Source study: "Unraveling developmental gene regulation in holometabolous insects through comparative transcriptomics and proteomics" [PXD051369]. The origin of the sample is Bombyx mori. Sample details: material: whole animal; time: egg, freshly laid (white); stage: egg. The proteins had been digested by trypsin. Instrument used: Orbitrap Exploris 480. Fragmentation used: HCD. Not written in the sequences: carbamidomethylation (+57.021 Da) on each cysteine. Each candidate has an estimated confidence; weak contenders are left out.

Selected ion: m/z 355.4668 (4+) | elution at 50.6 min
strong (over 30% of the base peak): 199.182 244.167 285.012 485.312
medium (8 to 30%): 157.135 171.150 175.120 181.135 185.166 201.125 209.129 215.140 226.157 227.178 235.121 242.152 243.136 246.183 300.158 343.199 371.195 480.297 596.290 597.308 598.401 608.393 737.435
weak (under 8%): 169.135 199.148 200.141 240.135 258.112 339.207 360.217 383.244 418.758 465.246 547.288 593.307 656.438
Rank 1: LEGAIVVEKPHVK, confident
Mods: none
Elemental formula: C65H111N17O18
Calculated monoisotopic mass: 1417.8293 Da
Precursor error: +6.2 ppm
Cleavages seen: 9 of 12
From protein: Vacuolar protein sorting-associated protein 4 (VPS4, D0FH76)
Taxon: Bombyx mori
Observed mass: 1417.838 Da
Stretches of unproven order: L1-E2, I5-V6, V12-K13
Peak annotations: 246.183 = y2; 383.244 = y3; 480.297 = y4; 608.393 = y5; 737.435 = y6; 418.758 = y7++; 243.136 = b2; 300.158 = b3; 371.195 = b4; 360.217 = y6-H2O++; 215.140 = a2; 343.199 = a4; 242.152 = internal GAI; 258.112 = internal EGA